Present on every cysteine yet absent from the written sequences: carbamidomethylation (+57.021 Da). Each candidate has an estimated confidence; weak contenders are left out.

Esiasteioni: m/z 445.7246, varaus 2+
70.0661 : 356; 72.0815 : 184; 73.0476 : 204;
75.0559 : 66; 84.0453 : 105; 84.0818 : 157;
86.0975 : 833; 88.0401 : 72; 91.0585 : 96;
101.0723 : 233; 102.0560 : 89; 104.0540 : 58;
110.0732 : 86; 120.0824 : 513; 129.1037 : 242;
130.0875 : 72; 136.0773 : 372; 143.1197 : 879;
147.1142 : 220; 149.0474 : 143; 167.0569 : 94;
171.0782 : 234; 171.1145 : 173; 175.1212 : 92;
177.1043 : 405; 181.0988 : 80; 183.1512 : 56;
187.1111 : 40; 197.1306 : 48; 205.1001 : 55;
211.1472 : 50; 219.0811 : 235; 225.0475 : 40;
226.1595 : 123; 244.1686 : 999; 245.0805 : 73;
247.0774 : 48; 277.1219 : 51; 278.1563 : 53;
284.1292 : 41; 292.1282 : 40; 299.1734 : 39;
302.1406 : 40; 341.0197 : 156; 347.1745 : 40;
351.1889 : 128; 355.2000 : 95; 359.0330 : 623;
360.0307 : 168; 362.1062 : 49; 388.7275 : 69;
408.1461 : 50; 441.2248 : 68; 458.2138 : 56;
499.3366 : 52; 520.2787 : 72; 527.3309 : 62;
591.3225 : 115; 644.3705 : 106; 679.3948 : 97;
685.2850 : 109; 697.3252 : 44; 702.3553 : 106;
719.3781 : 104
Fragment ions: 147.1142 y1, 244.1686 y2, 644.3705 y6, 247.0774 b2, 362.1062 b3, 129.1037 y1-H2O, 130.0875 y1-NH3, 226.1595 y2-H2O, 88.0401 a1, 219.0811 a2, 284.1292 internal DVS-H2O, 302.1406 internal DVS, 70.0661 immonium P, 72.0815 immonium V, 84.0818 immonium K-NH3, 104.0540 immonium M
Best hit: DMDVSVPK (fairly confident, 90%)
Modified residues: none
Bonds covered: 4 of 7
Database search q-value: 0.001
Protein match: Neuroblast differentiation-associated protein AHNAK (AHNAK, Q09666)
Taxon: Homo sapiens

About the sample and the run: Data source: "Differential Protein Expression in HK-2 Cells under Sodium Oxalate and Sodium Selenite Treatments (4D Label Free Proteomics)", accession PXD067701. The material is from Homo sapiens. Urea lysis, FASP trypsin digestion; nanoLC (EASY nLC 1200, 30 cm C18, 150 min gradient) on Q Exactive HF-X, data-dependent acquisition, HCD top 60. Recorded for this sample: strain: HK-2; material: cells. The digesting enzyme was trypsin. Tandem mass spectra were obtained by HCD.